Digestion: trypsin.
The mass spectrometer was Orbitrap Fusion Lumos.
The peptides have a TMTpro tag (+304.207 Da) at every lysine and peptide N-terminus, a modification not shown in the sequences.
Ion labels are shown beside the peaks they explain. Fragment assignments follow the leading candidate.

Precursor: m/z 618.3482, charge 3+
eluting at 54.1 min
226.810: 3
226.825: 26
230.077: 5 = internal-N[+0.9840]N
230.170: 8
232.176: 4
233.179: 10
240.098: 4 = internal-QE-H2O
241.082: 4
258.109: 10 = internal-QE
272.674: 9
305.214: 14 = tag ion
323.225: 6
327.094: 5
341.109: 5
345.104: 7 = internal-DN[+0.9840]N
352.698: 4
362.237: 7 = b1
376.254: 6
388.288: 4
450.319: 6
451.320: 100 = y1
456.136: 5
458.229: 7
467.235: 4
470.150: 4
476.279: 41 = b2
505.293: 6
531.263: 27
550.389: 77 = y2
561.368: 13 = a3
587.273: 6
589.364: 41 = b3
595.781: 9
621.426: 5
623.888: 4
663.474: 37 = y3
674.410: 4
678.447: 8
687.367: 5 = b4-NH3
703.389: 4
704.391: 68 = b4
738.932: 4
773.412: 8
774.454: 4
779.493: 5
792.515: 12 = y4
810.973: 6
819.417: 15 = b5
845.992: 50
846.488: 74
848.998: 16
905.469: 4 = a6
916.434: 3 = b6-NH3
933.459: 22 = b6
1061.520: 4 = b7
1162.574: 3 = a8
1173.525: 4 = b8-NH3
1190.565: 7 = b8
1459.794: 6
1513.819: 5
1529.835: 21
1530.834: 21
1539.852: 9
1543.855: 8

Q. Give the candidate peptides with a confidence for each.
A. GNLDN[+0.9840]NQELVK
Chance of being right: 98%

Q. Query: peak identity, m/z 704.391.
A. The peak at m/z 704.391 comes from b4, that is, the first 4 residues (GNLD), charge 1+.

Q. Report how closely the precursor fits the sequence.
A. Against the calculated m/z of 618.3469, the error is +2.2 ppm.